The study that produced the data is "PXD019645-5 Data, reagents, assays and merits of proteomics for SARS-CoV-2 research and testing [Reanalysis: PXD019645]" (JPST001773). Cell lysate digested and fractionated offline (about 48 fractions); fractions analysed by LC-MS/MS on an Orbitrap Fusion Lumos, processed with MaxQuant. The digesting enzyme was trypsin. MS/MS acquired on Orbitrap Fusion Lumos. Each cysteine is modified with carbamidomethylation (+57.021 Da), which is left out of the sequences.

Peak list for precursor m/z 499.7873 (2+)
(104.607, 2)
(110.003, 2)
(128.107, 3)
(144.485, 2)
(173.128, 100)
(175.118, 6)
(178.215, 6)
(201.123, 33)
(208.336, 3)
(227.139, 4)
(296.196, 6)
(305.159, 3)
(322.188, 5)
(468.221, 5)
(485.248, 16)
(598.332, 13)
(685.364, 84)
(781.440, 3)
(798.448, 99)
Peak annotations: 175.118 y1, 322.188 y2, 485.248 y3, 598.332 y4, 685.364 y5, 798.448 y6, 201.123 b2, 305.159 y2-17, 468.221 y3-17, 296.196 b3-18, 173.128 a2
Best hit: SIISLYFR
Confidence in the match: very strong
Other contenders: none found
Modified residues: none; Molecular formula: C48H75N11O12; Calculated mass: 997.5597 Da; Intensity explained: 94%; Backbone bonds with an ion: 6 of 7; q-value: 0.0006